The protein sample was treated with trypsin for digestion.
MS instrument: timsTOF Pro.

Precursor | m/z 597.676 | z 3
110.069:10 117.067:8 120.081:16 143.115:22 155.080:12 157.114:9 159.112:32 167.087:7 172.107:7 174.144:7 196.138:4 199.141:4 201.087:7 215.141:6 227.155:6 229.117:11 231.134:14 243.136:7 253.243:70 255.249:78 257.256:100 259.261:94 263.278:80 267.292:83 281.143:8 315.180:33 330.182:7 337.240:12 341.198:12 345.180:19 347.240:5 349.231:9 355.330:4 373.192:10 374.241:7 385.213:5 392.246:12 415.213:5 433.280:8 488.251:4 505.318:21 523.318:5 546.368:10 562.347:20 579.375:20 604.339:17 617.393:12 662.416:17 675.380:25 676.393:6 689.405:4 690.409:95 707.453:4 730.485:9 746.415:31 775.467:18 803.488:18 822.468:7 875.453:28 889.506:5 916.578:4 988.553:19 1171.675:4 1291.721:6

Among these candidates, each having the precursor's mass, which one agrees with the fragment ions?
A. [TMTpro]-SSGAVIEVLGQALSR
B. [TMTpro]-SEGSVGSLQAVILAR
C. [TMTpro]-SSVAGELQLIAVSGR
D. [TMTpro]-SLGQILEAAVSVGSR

Which one? D, [TMTpro]-SLGQILEAAVSVGSR.

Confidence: high
Peak assignments: b4 = 690.409; y8 = 746.415; y9 = 875.453; y7 = 675.380; b3 = 562.347; y10 = 988.553; b5 = 803.488; y6 = 604.339; a4 = 662.416; b1 = 392.246; y5-17 = 488.251; b6 = 916.578